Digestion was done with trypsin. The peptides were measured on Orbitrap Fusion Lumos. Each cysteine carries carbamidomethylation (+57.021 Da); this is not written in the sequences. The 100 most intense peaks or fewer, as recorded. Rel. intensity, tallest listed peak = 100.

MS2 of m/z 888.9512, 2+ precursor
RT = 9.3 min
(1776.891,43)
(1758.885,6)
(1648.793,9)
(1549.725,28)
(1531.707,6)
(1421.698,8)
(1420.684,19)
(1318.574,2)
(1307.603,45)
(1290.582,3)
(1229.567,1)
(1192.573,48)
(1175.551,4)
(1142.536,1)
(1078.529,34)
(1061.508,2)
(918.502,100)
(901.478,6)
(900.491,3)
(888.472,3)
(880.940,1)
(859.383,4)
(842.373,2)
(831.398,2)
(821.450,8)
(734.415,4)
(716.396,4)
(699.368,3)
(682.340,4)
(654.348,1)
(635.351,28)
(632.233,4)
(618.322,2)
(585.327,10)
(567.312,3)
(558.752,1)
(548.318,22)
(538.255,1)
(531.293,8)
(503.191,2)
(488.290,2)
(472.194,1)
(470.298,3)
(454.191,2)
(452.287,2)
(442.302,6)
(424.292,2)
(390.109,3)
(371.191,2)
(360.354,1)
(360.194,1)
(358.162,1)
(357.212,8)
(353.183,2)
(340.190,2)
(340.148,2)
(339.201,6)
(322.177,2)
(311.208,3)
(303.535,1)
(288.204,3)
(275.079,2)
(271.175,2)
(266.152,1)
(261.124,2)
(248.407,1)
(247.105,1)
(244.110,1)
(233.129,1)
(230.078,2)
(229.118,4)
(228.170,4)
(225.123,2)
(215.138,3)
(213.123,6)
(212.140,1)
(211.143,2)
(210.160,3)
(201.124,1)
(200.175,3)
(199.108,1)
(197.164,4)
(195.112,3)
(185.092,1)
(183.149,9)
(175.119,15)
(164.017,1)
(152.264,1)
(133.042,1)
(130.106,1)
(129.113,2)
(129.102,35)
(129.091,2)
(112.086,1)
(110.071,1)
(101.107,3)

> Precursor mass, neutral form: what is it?
1775.888 Da [(m/z − 1.00728) × 2].

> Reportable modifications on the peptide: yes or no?
Modifications to report: none.

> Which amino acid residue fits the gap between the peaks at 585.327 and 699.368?
A residue mass of 114.043, that of asparagine (N), matches the observed gap of 114.041.

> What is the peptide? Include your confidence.
1) KVELDNCPSVSPYLR (prob. 99%)

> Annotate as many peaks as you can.
101.107: a1, 112.086: immonium R-NH3, 129.113: immonium R, 133.042: immonium C(cam), 175.119: y1, 185.092: int(PS), 200.175: a2, 201.124: int(VE-CO), 210.160: b2-H2O, 211.143: b2-NH3, 228.170: b2, 229.118: int(VE), 230.078: int(DN), 233.129: int(PY-CO), 261.124: int(PY), 271.175: y2-NH3, 275.079: int(NC), 288.204: y2, 339.201: b3-H2O, 340.148: int(ELD-H2O), 340.190: b3-NH3, 357.212: b3, 358.162: int(ELD), 371.191: int(PSVS), 390.109: int(DNC), 442.302: a4, 452.287: b4-H2O, 470.298: b4, 503.191: int(LDNC), 531.293: y4-NH3, 548.318: y4, 567.312: b5-H2O, 585.327: b5, 618.322: y5-NH3, 635.351: y5, 682.340: b6-NH3, 699.368: b6, 734.415: y6, 821.450: y7, 842.373: b7-NH3, 900.491: y8-H2O, 901.478: y8-NH3, 918.502: y8, 1061.508: y9-NH3, 1078.529: y9, 1142.536: b10, 1175.551: y10-NH3, 1192.573: y10, 1229.567: b11, 1290.582: y11-NH3, 1307.603: y11, 1420.684: y12, 1421.698: y12 13C, 1531.707: y13-H2O, 1549.725: y13, 1648.793: y14, 1776.891: parent

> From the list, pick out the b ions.
b2, b3, b4, b5, b6, b10 and b11.

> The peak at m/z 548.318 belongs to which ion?
The ion at m/z 548.318 is y4, corresponding to the last 4 residues (PYLR), charge 1+.